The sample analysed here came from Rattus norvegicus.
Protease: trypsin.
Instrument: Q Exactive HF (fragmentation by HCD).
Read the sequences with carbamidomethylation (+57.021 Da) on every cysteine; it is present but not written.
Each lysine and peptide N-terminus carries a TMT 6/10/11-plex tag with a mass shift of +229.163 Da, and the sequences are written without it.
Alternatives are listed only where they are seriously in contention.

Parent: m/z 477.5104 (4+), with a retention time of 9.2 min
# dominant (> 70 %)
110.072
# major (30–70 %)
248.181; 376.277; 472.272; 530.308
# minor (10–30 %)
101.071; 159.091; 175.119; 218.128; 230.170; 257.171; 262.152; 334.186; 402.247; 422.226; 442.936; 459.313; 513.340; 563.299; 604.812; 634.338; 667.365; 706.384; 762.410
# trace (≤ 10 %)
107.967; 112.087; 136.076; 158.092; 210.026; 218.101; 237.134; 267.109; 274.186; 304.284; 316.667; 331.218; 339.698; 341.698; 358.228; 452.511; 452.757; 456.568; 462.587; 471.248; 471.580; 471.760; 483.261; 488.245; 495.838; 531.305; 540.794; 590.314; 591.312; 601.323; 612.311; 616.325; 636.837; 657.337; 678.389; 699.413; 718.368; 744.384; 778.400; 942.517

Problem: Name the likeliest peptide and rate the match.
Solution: QNPHHVHEWHK (very high, 99%)

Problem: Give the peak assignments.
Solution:
101.071,Q immonium
110.072,H immonium
159.091,W immonium
230.170,intact tag
237.134,internal HV
257.171,y2++
267.109,internal HE
341.698,y3-NH3++
358.228,b1
376.277,y1
422.226,b5++
471.248,internal PHHV
471.760,b6++
472.272,b2
483.261,y5++
513.340,y2
601.323,y7++
604.812,b8++
678.389,a4
699.413,y3
706.384,b4
942.517,b6

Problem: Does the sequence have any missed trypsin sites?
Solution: Zero.